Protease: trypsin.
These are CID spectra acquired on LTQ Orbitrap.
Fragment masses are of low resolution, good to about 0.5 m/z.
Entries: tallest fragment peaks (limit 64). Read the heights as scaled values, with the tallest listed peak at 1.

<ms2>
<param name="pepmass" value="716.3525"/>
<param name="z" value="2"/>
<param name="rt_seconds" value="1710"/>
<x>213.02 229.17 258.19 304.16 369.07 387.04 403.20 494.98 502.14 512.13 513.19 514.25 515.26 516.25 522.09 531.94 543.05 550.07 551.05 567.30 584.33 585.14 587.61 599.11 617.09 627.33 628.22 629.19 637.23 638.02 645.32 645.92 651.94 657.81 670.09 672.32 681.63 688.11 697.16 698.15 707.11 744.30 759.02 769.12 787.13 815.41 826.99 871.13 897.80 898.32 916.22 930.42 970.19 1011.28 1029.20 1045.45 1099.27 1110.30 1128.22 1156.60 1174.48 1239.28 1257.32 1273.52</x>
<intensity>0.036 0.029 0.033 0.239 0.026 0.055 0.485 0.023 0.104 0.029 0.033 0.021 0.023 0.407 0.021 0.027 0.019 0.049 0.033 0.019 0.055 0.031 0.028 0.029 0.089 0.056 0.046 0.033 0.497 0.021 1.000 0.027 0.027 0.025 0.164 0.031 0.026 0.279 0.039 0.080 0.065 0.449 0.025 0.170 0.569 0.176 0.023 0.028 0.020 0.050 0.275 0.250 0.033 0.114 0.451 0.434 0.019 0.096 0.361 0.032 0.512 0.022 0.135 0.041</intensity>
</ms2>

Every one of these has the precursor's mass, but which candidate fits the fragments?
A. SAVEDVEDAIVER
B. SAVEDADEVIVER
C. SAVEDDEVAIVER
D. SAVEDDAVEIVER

The answer is D. Matched b and y fragment ions: 16 for A, 18 for B, 18 for C and 22 for D.

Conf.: 0.99
Assignments: 258.19 [b3] | 304.16 [y2] | 369.07 [b4-H2O] | 387.04 [b4] | 403.20 [y3] | 502.14 [b5] | 516.25 [y4] | 599.11 [b6-H2O] | 617.09 [b6] | 627.33 [y5-H2O] | 637.23 [y11²⁺] | 645.32 [y5] | 670.09 [b7-H2O] | 688.11 [b7] | 744.30 [y6] | 769.12 [b8-H2O] | 787.13 [b8] | 815.41 [y7] | 898.32 [b9-H2O] | 916.22 [b9] | 930.42 [y8] | 1011.28 [b10-H2O] | 1045.45 [y9] | 1156.60 [y10-H2O] | 1174.48 [y10] | 1257.32 [b12] | 1273.52 [y11]